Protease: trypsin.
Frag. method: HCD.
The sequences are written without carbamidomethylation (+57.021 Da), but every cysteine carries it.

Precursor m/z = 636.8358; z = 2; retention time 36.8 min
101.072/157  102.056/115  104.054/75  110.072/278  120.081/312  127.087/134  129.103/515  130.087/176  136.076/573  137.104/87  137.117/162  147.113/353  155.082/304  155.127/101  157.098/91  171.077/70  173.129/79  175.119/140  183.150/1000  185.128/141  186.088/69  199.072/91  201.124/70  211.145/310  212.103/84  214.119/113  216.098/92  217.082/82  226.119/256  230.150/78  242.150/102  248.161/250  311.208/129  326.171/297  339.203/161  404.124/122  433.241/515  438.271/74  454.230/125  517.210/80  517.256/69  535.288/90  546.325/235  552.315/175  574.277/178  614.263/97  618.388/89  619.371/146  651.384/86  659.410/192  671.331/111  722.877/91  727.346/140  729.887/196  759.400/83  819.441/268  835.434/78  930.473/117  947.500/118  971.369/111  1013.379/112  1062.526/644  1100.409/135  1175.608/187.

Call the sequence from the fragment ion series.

The 2+ precursor ion, m/z 636.8358, has neutral mass 1271.657 Da.

y-ion ladder, read starting at the C-terminus, from H2O plus a proton (19.018):
y1 147.113: +128.095 = K
y2 248.161: +101.048 = T
y4 433.241: +185.080 = a gap that fits A + N, or G + Q (order open)
y5 546.325: +113.084 = L/I
y6 659.410: +113.085 = L/I
y7 819.441: +160.031 = C(+57.02)
y8 947.500: +128.059 = Q
y9 1062.526: +115.026 = D
y10 1175.608: +113.082 = L/I
Gap from the last y ion to MH+: 97.06 = P

From the N-terminus, the b series, with one proton (1.007) as its origin:
b2 211.145: +210.138 = a gap that fits L/I + P (order open)
b3 326.171: +115.026 = D
b4 454.230: +128.059 = Q
b5 614.263: +160.033 = C(+57.02)
b6 727.346: +113.083 = L/I

Result: PLDQCLL[gap 185.080]TK, incomplete where a mass is shown. Any L could be I.

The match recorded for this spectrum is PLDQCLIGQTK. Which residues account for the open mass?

- GQ: calculated 185.080, observed 185.080
Total: 1271.654 Da calculated, 1271.657 Da from the precursor.

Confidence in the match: 99%
What each peak is: 183.150 a2, 1062.526 y9, 433.241 y4, 129.103 y1-H2O, 147.113 y1, 211.145 b2, 326.171 b3, 819.441 y7, 248.161 y2, 546.325 y5, 659.410 y6, 1175.608 y10, 130.087 y1-NH3, 101.072 immonium Q, 727.346 b6, 454.230 b4, 404.124 DQC internal, 947.500 y8, 930.473 y8-NH3, 614.263 b5, 517.210 LDQC internal, 230.150 y2-H2O, 186.088 GQ internal